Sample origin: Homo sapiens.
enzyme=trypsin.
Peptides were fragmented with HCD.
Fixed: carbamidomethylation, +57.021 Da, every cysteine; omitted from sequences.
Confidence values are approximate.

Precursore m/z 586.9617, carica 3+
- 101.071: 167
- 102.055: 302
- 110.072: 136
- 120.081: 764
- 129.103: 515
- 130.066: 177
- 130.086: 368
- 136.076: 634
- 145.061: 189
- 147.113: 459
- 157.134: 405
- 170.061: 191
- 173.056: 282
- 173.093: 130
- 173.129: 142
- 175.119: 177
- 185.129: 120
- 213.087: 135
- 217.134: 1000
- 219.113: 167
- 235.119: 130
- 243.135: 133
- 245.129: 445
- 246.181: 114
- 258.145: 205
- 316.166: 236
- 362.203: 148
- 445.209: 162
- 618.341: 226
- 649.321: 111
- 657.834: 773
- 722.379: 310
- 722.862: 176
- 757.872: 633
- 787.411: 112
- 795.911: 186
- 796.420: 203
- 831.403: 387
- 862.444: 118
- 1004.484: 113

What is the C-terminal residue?
Lysine, K.

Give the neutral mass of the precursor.
Subtract 1.00728 from the m/z and multiply the result by 3: 1757.863 Da.

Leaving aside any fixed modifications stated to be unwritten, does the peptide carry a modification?
No, none.

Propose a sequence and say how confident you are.
PFAEPGRPPDWFSQK (99%)

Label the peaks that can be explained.
147.113 → y1
362.203 → y3
1004.484 → y8
657.834 → y11^2+
757.872 → y13^2+
831.403 → y14^2+
245.129 → b2
316.166 → b3
445.209 → b4
129.103 → y1-H2O
130.086 → y1-NH3
258.145 → y2-NH3
173.093 → y3-NH3^2+
649.321 → y11-NH3^2+
217.134 → a2
213.087 → internal PD
219.113 → internal FA
101.071 → imm(Q)
102.055 → imm(E)
120.081 → imm(F)

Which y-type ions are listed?
y1, y3, y8, y11, y13 and y14.

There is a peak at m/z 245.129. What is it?
The peak at m/z 245.129 is assigned to b2, which represents the first 2 residues (PF), charge 1+.

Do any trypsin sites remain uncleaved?
Count: 0.

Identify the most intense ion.
That peak, m/z 217.134, is a2: the first 2 residues (PF), charge 1+, minus CO.